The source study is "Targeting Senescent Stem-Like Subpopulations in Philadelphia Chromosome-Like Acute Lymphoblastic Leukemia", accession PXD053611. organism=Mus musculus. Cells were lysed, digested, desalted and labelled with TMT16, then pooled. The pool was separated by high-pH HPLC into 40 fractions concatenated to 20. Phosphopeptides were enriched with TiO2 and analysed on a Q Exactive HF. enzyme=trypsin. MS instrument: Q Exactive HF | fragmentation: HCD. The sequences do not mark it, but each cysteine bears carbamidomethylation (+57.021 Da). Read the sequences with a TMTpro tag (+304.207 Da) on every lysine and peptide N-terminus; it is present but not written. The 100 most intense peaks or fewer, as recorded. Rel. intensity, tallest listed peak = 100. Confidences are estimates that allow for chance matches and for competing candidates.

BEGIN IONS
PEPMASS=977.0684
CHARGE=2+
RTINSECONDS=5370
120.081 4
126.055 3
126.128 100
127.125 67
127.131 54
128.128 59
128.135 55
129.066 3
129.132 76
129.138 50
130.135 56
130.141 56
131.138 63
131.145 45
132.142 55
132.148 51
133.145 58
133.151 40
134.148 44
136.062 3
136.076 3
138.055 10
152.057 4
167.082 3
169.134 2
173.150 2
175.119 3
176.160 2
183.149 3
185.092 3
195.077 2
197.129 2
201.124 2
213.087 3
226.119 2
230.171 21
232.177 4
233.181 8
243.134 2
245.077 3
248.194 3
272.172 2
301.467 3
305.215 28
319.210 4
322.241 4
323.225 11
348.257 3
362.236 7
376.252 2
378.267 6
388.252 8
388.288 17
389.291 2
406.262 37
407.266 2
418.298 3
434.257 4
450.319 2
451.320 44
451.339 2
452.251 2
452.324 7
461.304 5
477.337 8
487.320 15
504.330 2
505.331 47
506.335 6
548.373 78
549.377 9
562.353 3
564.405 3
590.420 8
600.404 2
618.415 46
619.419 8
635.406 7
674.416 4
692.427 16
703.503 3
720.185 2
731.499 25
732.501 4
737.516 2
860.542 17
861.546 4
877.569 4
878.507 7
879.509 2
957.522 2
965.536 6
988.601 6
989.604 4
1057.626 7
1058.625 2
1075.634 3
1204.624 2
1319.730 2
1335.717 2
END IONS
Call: TVIIEQSWGSPK, probability 99%
Formula: C77[13C]14H147N17[15N]4O25; Cleavages seen: 11 of 11; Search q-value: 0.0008; Protein match: 60 kDa heat shock protein, mitochondrial (Hspd1, P63038); Taxon: Mus musculus; Observed mass: 1952.122 Da
Explained peaks:
tag reporter: 126.128
tag reporter: 127.125
tag reporter: 127.131
tag reporter: 128.128
tag reporter: 128.135
tag reporter: 129.132
tag reporter: 129.138
tag reporter: 130.135
tag reporter: 130.141
tag reporter: 131.138
tag reporter: 131.145
tag reporter: 132.142
tag reporter: 132.148
tag reporter: 133.145
tag reporter: 133.151
tag reporter: 134.148
int. SP-H2O: 167.082
int. SP: 185.092
int. IE: 243.134
intact tag: 305.215
a1: 378.267
b1: 406.262
b1 isotope: 407.266
y1: 451.320
y1 isotope: 452.324
a2: 477.337
b2-H2O: 487.320
b2: 505.331
b2 isotope: 506.335
y2: 548.373
y2 isotope: 549.377
a3: 590.420
b3-H2O: 600.404
b3: 618.415
b3 isotope: 619.419
y3: 635.406
y4-H2O: 674.416
y4: 692.427
a4: 703.503
b4: 731.499
b4 isotope: 732.501
b5: 860.542
b5 isotope: 861.546
y5: 878.507
y5 isotope: 879.509
y6: 965.536
b6: 988.601
b6 isotope: 989.604
b7-H2O: 1057.626
b7-H2O isotope: 1058.625
b7: 1075.634
y8-H2O: 1204.624
y9: 1335.717